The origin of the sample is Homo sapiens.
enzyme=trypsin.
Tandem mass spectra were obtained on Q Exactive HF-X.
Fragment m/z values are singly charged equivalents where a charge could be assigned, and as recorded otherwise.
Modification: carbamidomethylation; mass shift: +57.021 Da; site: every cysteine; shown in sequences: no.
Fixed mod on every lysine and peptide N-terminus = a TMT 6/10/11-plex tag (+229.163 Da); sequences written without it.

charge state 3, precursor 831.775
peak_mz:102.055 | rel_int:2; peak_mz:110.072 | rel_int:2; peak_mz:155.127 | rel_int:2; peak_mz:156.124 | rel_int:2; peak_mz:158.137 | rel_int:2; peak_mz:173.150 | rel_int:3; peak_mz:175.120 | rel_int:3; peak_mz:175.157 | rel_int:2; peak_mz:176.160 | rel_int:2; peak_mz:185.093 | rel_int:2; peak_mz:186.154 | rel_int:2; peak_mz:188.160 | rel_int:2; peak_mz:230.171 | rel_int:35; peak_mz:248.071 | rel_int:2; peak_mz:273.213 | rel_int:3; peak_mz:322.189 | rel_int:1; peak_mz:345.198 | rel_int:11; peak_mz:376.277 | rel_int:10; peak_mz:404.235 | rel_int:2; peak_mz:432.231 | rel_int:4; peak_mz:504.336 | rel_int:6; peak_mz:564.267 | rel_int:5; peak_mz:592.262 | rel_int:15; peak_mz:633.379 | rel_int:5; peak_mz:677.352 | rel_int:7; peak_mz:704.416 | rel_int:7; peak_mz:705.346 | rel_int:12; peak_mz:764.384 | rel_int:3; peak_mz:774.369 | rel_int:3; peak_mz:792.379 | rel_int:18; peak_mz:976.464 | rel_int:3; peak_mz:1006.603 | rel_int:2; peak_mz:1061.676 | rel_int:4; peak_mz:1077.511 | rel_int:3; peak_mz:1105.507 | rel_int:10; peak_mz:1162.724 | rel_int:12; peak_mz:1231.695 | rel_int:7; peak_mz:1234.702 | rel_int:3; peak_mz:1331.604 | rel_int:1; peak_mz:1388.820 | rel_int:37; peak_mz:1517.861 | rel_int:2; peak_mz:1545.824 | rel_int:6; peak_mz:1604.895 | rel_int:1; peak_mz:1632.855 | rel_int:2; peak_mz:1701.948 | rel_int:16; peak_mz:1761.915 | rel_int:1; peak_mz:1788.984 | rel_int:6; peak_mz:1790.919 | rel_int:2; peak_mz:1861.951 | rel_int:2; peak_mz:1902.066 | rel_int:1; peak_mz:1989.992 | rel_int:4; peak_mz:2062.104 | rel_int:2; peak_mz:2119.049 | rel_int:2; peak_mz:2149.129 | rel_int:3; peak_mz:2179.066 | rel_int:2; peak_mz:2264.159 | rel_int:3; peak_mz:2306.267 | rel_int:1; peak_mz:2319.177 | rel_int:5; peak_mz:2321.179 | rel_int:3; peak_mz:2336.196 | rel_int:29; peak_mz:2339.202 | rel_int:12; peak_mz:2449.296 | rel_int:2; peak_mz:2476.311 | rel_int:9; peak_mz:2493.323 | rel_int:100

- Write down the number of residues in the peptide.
  16 residues long.

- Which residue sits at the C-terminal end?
  Lysine, K.

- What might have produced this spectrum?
  DSCISPSEPETKAEQK
Est. probability: 0.99

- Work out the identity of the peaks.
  [(102.06, "immonium E"), (185.09, "SP internal"), (230.17, "cleaved tag"), (248.07, "SC internal"), (345.20, "b1"), (376.28, "y1"), (404.24, "a2"), (432.23, "b2"), (504.34, "y2"), (564.27, "a3"), (592.26, "b3"), (633.38, "y3"), (677.35, "a4"), (704.42, "y4"), (705.35, "b4"), (764.38, "a5"), (774.37, "b5-H2O"), (792.38, "b5"), (976.46, "b7"), (1061.68, "y5"), (1077.51, "a8"), (1105.51, "b8"), (1162.72, "y6"), (1331.60, "b10"), (1388.82, "y8"), (1517.86, "y9"), (1604.90, "y10"), (1701.95, "y11"), (1788.98, "y12"), (1902.07, "y13"), (1989.99, "b14"), (2062.10, "y14"), (2149.13, "y15"), (2493.32, "precursor")]